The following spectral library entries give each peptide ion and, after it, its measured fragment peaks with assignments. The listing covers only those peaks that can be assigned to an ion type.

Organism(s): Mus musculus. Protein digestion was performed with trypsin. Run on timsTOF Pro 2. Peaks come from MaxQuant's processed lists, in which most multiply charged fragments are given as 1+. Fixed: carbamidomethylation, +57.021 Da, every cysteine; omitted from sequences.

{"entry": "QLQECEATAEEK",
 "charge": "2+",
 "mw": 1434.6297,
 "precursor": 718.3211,
 "peaks": [[214.157,3,"a(2)"],[225.120,2,"b(2)-NH3"],[276.156,6,"y(2)"],[352.200,3,"b(3)-H2O"],[353.178,5,"b(3)-NH3"],[361.116,3,"internal CEA"],[370.203,5,"b(3)"],[387.188,4,"y(3)-H2O"],[405.197,6,"y(3)"],[471.255,2,"a(4)"],[476.232,12,"y(4)"],[482.225,12,"b(4)-NH3"],[499.250,4,"b(4)"],[559.268,5,"y(5)-H2O"],[577.283,19,"y(5)"],[648.317,21,"y(6)"],[777.360,22,"y(7)"],[841.351,2,"b(7)-H2O"],[937.391,17,"y(8)"],[943.389,2,"b(8)-NH3"],[1048.426,3,"y(9)-H2O"],[1066.432,19,"y(9)"],[1142.494,2,"b(10)-H2O"],[1176.477,9,"y(10)-H2O"],[1177.465,2,"y(10)-NH3"],[1194.498,25,"y(10)"],[1307.583,15,"y(11)"],[1435.637,100,"p"]]}
Confidence: 0.99

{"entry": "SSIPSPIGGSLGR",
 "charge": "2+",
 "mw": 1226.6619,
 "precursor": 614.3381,
 "peaks": [[413.236,2,"y(9)-H2O++"],[546.298,5,"y(6)"],[659.378,3,"y(7)"],[756.433,23,"y(8)"],[843.468,6,"y(9)"],[940.518,100,"y(10)"],[1053.602,8,"y(11)"],[1227.669,16,"p"]]}
Confidence: 0.99